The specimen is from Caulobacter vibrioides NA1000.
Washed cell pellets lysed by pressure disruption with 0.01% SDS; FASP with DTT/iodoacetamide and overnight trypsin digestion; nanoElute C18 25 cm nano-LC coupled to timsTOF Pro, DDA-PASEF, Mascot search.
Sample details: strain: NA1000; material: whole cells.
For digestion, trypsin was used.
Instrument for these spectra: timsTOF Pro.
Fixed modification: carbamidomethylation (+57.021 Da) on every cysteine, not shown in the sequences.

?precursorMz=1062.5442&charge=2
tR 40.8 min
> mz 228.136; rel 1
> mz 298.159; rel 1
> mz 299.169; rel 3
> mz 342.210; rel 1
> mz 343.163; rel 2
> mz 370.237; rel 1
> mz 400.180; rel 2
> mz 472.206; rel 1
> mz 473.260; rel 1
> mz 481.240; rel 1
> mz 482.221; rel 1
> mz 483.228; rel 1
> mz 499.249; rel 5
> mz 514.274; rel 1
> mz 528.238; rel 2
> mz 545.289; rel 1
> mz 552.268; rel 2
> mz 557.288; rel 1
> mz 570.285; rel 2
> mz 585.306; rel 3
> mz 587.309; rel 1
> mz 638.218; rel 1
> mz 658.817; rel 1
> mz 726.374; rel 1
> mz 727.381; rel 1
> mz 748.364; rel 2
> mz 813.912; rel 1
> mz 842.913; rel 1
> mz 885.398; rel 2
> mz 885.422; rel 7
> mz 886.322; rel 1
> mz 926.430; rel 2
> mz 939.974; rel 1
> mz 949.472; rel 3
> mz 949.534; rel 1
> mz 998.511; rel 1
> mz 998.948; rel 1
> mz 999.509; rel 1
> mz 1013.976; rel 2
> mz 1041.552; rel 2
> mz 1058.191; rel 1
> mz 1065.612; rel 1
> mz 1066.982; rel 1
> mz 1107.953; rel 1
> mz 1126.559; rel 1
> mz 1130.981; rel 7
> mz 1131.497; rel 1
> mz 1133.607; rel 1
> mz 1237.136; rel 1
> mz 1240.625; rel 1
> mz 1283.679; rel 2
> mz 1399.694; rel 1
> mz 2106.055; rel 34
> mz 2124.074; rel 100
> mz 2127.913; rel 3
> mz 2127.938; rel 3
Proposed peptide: QVAAEAGVDTALIHYYFGAK - firm
Modified residues: none; Formula: C98H146N24O29; Monoisotopic mass: 2123.0688 Da; Precursor error: +2.4 ppm; Share of listed intensity explained: 59%; Backbone bonds with an ion: 10 of 19; Measured neutral mass: 2123.074 Da; Stretches of unproven order: Q1-V2, A4-E5, G7-V8, T10-L12, Y16-K20
Peak identities:
228.136: b2
299.169: b3
481.240: b5-H2O
482.221: b5-NH3
499.249: b5
552.268: b6-H2O
570.285: b6
585.306: y5
726.374: b8
748.364: y6
842.913: b16-H2O++
885.422: y7
939.974: y18-H2O++
998.511: y8
999.509: y8 isotope
1126.559: b12
1283.679: y11
2124.074: prec